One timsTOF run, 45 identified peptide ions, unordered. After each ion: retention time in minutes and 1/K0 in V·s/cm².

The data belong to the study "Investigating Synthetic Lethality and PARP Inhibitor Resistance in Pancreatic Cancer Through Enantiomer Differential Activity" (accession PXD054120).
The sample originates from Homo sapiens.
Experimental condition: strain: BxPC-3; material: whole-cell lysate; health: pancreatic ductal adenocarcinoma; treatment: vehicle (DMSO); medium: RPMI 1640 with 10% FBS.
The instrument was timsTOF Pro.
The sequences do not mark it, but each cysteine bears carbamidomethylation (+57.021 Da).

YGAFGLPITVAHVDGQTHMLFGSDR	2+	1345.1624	44.7	1.322
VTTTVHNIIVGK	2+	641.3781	21.7	0.932
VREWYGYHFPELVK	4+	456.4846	35.2	0.768
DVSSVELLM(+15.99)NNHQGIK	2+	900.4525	28.4	1.124
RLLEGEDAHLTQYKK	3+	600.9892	18.2	0.862
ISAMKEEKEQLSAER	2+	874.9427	16.2	1.077
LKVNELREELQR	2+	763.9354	24.0	1.029
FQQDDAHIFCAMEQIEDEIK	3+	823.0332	49.1	0.912
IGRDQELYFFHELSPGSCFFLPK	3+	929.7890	48.6	0.985
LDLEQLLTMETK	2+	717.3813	50.7	0.972
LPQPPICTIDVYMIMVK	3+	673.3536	55.0	0.875
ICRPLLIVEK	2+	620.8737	26.5	0.919
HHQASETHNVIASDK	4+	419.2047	8.7	0.733
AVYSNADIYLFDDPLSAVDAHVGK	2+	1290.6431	48.9	1.315
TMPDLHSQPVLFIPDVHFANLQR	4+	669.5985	46.0	0.934
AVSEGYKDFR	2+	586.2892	16.7	0.897
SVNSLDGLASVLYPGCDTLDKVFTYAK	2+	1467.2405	55.0	1.398
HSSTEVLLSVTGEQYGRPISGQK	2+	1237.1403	30.1	1.296
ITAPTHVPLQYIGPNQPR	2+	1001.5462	32.0	1.127
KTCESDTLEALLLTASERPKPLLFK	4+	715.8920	45.8	0.959
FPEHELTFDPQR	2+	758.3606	28.4	1.001
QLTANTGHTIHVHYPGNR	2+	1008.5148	18.0	1.145
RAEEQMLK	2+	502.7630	12.2	0.810
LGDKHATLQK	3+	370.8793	9.0	0.716
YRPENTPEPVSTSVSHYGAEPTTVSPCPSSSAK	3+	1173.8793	25.7	1.082
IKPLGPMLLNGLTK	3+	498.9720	38.9	0.732
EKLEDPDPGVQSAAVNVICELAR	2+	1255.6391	46.2	1.310
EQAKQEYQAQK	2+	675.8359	10.1	0.901
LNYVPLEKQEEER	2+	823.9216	23.4	1.048
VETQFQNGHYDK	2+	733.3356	15.2	0.982
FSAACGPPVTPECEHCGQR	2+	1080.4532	21.1	1.126
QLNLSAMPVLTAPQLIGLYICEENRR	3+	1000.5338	57.9	1.123
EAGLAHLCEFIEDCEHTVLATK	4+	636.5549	47.1	0.899
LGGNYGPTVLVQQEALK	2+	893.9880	36.6	1.079
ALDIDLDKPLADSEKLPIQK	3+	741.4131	37.8	0.972
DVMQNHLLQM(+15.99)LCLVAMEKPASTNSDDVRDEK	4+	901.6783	42.1	1.044
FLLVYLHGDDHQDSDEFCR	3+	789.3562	36.4	0.928
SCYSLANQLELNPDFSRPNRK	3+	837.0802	32.9	0.947
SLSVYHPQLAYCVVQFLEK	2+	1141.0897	49.7	1.249
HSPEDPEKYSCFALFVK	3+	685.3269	34.6	0.863
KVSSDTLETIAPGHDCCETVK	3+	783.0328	23.1	0.905
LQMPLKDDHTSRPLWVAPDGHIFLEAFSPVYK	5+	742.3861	46.8	1.008
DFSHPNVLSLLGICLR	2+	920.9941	56.3	1.105
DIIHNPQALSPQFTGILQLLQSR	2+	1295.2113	57.3	1.317
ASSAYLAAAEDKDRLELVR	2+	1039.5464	29.8	1.226